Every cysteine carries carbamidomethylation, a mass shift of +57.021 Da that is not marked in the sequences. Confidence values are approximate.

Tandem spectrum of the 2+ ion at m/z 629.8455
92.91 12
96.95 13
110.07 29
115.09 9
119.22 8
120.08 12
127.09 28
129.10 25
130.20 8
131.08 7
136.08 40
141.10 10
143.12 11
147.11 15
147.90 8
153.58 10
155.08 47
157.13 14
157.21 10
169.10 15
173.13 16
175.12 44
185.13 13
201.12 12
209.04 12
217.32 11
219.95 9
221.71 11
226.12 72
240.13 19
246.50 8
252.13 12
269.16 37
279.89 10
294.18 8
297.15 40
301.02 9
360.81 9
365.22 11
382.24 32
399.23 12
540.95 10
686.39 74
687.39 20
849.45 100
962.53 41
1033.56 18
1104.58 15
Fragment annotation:
y1+	175.12
y7+	686.39
y8+	849.45
y9+	962.53
b2+	155.08
b3+	226.12
b4+	297.15
y3-NH3+	399.23
a2+	127.09
a4+	269.16
internal-PA-CO	141.10
internal-AL-CO	157.13
internal-PA	169.10
internal-AL	185.13
internal-PAA	240.13
imm. Y	136.08
Top candidate: GPAALYGAAAQLR
Reliability: 99%
Runners-up: none
Calculated mass: 1257.6830 Da
Precursor error: -5.2 ppm
Share of listed intensity explained: 60%
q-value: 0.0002
Protein: Tetraacyldisaccharide 4'-kinase (lpxK, A0A0K2GG44)
Precursor neutral mass: 1257.676 Da

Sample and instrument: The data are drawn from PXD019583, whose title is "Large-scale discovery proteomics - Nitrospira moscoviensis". The sample is from Nitrospira moscoviensis. Conditions of this sample: run type: fraction series; strain: M-1; genome: NZ_CP011801.1; material: cells; medium: NOB mineral salts medium with nitrite; setting: membrane bioreactor, steady state; extract: soluble protein fraction, high pH reversed-phase fractionated; fraction: high pH fraction 5. Protein digestion was performed with trypsin. Instrument: Q Exactive.